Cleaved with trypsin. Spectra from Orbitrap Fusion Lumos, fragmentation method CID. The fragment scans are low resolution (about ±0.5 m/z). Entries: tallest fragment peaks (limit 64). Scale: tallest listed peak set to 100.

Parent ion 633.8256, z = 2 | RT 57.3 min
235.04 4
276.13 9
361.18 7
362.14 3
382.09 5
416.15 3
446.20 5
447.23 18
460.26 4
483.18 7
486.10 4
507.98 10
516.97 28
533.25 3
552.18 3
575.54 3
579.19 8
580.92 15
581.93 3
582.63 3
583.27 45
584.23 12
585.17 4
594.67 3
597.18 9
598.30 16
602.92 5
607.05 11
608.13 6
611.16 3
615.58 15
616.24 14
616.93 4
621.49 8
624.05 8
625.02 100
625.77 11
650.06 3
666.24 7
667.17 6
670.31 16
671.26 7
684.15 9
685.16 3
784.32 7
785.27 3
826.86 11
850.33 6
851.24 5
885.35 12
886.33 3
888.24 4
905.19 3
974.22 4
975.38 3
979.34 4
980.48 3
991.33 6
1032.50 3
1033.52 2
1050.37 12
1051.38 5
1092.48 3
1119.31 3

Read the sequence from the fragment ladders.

Since the precursor at m/z 633.8256 has charge 2+, its neutral mass is 1265.637 Da.

y-ion ladder, read starting at the C-terminus, from H2O plus a proton (19.018):
y2 276.13: +257.11 = possibly A + W, or C(+57.02) + P, or E + K/Q, or R + T (order not shown)
y4 486.10: +209.97 = possibly L/I + P (order not shown)
y5 583.27: +97.17 = P
y6 670.31: +87.04 = S
y7 784.32: +114.01 = N
y8 885.35: +101.03 = T
y9 1032.50: +147.15 = F
MH+ minus the last y ion: 234.14 = possibly A + Y, or F + S, or H + P, or M(+15.99) + S (order not shown)

Reading the b ions from the N-terminus, with a proton (1.007) as the start:
b2 235.04: +234.03 = possibly A + Y, or F + S, or H + P, or M(+15.99) + S (order not shown)
b3 382.09: +147.05 = F
b4 483.18: +101.09 = T
b5 597.18: +114.00 = N
b6 684.15: +86.97 = S
b? 991.33: +307.18 = possibly C(+57.02) + F, or C(+57.02) + M(+15.99) (order not shown)
b? 1092.48: +101.15 = T
Delta mass, final b ion to full peptide (MH+ minus water): 156.15 = R

Together the steps give (234.03 Da)FTNSP(209.97 Da)TR, with each open stretch written as its mass.

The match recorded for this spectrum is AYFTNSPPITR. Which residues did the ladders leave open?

234.03 = AY (calculated 234.100)
209.97 = PI (calculated 210.137)
Peptide mass: 1265.640 Da (calculated).

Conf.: firm, 99%
Annotated peaks: 235.04 [b2], 276.13 [y2], 382.09 [b3], 483.18 [b4], 486.10 [y4], 516.97 [y9 2+], 579.19 [b5-H2O], 583.27 [y5], 584.23 [y5 13C], 597.18 [b5], 598.30 [y10 2+], 625.02 [prec-H2O 2+], 666.24 [b6-H2O], 670.31 [y6], 671.26 [y6 13C], 684.15 [b6], 685.16 [b6 13C], 784.32 [y7], 785.27 [y7 13C], 850.33 [a8], 885.35 [y8], 886.33 [y8 13C], 991.33 [b9], 1032.50 [y9], 1033.52 [y9 13C], 1092.48 [b10]